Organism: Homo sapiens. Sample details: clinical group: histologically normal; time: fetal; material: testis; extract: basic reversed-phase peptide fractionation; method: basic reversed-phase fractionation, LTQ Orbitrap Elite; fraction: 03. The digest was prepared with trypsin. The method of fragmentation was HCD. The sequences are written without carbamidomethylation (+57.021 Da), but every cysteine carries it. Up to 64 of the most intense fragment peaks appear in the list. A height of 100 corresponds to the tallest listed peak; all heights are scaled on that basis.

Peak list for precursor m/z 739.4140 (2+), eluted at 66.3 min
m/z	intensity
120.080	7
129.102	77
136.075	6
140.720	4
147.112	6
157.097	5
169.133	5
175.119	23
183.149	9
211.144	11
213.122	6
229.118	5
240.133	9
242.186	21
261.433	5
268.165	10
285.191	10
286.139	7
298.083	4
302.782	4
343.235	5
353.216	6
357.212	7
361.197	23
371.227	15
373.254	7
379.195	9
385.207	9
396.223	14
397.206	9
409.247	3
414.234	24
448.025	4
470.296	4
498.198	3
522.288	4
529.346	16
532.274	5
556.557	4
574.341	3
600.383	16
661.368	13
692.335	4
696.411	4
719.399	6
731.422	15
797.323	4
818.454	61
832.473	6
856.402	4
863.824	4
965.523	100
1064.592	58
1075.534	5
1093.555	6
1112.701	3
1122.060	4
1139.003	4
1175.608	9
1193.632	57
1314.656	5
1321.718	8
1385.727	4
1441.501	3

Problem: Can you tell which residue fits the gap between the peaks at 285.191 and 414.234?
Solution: Spacing 129.043 -> glutamate (E), residue mass 129.043.

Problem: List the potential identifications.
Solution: [Carbamyl]-LKEVFSMAGVVVR [firm, 99%]

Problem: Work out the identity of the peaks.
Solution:
- imm F, 120.080
- a(1), 129.102
- b(1), 157.097
- y(1), 175.119
- internal EV, 229.118
- b(2)-NH3, 268.165
- b(2), 285.191
- internal KEV, 357.212
- y(3), 373.254
- b(3)-H2O, 396.223
- b(3)-NH3, 397.206
- b(3), 414.234
- y(5), 529.346
- y(6), 600.383
- y(12)²⁺, 661.368
- y(7), 731.422
- y(8), 818.454
- y(9), 965.523
- y(10), 1064.592
- y(11), 1193.632
- y(12), 1321.718

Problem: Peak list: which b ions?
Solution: b1, b2 and b3.

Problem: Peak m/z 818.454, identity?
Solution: The signal at m/z 818.454 is annotated y(8): the last 8 residues (SMAGVVVR), charge 1+.

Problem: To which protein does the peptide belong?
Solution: Heterogeneous nuclear ribonucleoprotein M (HNRNPM, P52272), residues 220 to 232.